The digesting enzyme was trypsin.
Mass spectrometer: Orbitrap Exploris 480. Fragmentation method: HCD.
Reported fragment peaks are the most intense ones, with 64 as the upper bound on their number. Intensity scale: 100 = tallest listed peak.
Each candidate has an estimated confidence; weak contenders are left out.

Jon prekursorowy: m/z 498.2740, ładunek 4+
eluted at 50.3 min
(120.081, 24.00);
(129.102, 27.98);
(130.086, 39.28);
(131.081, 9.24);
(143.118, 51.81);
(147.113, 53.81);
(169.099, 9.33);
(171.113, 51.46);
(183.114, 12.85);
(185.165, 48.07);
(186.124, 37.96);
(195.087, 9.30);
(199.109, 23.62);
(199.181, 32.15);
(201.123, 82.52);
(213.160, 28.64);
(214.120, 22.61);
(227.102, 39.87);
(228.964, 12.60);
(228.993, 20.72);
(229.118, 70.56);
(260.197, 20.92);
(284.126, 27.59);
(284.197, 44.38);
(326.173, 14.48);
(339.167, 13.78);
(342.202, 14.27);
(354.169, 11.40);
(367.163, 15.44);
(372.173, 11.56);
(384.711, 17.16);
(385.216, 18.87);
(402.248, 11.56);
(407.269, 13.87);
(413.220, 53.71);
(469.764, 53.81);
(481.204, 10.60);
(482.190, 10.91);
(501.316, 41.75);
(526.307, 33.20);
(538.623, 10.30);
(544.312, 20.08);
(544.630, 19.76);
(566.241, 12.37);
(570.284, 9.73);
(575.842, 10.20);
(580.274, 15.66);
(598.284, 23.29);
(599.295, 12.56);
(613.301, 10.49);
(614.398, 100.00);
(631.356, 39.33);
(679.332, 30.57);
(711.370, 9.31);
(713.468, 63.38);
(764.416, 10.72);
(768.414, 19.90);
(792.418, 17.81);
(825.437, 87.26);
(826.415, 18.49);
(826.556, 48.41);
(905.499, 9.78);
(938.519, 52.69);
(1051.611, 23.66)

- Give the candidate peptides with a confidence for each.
  IDIPEGTNVIIGHSHFIK (confidence 99%)

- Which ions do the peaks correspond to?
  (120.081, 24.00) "immonium F";
(129.102, 27.98) "y1-H2O";
(130.086, 39.28) "y1-NH3";
(131.081, 9.24) "unassigned";
(143.118, 51.81) "unassigned";
(147.113, 53.81) "y1";
(169.099, 9.33) "unassigned";
(171.113, 51.46) "unassigned";
(183.114, 12.85) "unassigned";
(185.165, 48.07) "unassigned";
(186.124, 37.96) "unassigned";
(195.087, 9.30) "unassigned";
(199.109, 23.62) "unassigned";
(199.181, 32.15) "unassigned";
(201.123, 82.52) "a2";
(213.160, 28.64) "unassigned";
(214.120, 22.61) "unassigned";
(227.102, 39.87) "unassigned";
(228.964, 12.60) "unassigned";
(228.993, 20.72) "unassigned";
(229.118, 70.56) "b2";
(260.197, 20.92) "y2";
(284.126, 27.59) "internal PEG";
(284.197, 44.38) "internal IIG";
(326.173, 14.48) "internal DIP";
(339.167, 13.78) "unassigned";
(342.202, 14.27) "b3";
(354.169, 11.40) "unassigned";
(367.163, 15.44) "unassigned";
(372.173, 11.56) "unassigned";
(384.711, 17.16) "y6++";
(385.216, 18.87) "unassigned";
(402.248, 11.56) "unassigned";
(407.269, 13.87) "y3";
(413.220, 53.71) "y7++";
(469.764, 53.81) "y8++";
(481.204, 10.60) "unassigned";
(482.190, 10.91) "unassigned";
(501.316, 41.75) "unassigned";
(526.307, 33.20) "y9++";
(538.623, 10.30) "unassigned";
(544.312, 20.08) "unassigned";
(544.630, 19.76) "unassigned";
(566.241, 12.37) "unassigned";
(570.284, 9.73) "unassigned";
(575.842, 10.20) "y10++";
(580.274, 15.66) "unassigned";
(598.284, 23.29) "internal PEGTNV";
(599.295, 12.56) "unassigned";
(613.301, 10.49) "unassigned";
(614.398, 100.00) "unassigned";
(631.356, 39.33) "y5";
(679.332, 30.57) "unassigned";
(711.370, 9.31) "unassigned";
(713.468, 63.38) "unassigned";
(764.416, 10.72) "unassigned";
(768.414, 19.90) "y6";
(792.418, 17.81) "b15++";
(825.437, 87.26) "y7";
(826.415, 18.49) "unassigned";
(826.556, 48.41) "unassigned";
(905.499, 9.78) "unassigned";
(938.519, 52.69) "y8";
(1051.611, 23.66) "y9"

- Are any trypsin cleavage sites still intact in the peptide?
  No missed cleavages.